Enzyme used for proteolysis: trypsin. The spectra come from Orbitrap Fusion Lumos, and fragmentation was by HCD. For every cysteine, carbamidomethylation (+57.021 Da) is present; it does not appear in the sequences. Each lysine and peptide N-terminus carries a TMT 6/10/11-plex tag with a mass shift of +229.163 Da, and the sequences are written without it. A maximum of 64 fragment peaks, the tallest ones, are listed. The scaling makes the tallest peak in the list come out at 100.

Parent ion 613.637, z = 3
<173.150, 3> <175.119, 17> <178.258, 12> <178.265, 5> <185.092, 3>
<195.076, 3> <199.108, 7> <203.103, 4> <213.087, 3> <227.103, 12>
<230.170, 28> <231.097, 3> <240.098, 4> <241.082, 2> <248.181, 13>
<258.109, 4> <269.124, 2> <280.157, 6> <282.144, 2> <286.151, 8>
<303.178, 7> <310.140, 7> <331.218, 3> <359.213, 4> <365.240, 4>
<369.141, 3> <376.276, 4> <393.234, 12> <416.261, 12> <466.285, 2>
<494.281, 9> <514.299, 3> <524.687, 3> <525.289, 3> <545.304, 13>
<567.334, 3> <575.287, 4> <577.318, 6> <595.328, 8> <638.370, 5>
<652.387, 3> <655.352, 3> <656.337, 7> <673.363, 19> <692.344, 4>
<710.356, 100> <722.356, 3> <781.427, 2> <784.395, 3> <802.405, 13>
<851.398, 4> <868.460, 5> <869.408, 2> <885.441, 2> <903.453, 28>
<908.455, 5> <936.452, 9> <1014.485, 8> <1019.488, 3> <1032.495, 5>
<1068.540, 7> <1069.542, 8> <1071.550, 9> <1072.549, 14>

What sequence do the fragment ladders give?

Precursor record: m/z 613.637 | charge 3+ | neutral mass 1837.889 Da.

y ladder (C-terminus first), start = water + proton (19.018):
y1 175.119: +156.101 = R
y2 303.178: +128.059 = Q
y3 416.261: +113.083 = L/I
y4 545.304: +129.043 = E
y5 673.363: +128.059 = Q
y6 802.405: +129.042 = E
y7 903.453: +101.048 = T
y8 1032.495: +129.042 = E
Step from the last y ion to MH+: 806.40 = an unassigned stretch

b-ion series, N-terminus onward, starting at 1.007 (a proton):
b1 393.234: +392.227 = Y with the terminal +229.16
b2 494.281: +101.047 = T
b3 595.328: +101.047 = T
b4 710.356: +115.028 = D
b6 936.452: +226.096 = a gap, perhaps E + P

Given the precursor mass, the b ion at 710.356 and the y ion at 1032.495 break bonds that are 97.05 apart: P

The spectrum matches YTTDPETEQELQR, whose calculated mass is 1837.890 Da. The ladders do not distinguish L from I.

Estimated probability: 99%
Peak labels:
175.119 → y(1)
185.092 → int(DP-CO)
199.108 → int(PE-CO)
203.103 → int(TT)
213.087 → int(DP)
227.103 → int(PE)
230.170 → cleaved tag
231.097 → int(ET)
240.098 → int(EQ-H2O)
258.109 → int(EQ)
286.151 → y(2)-NH3
303.178 → y(2)
365.240 → a(1)
393.234 → b(1)
416.261 → y(3)
466.285 → a(2)
494.281 → b(2)
545.304 → y(4)
567.334 → a(3)
577.318 → b(3)-H2O
595.328 → b(3)
655.352 → y(5)-H2O
656.337 → y(5)-NH3
673.363 → y(5)
692.344 → b(4)-H2O
710.356 → b(4)
784.395 → y(6)-H2O
802.405 → y(6)
885.441 → y(7)-H2O
903.453 → y(7)
908.455 → a(6)
936.452 → b(6)
1014.485 → y(8)-H2O
1019.488 → b(7)-H2O
1032.495 → y(8)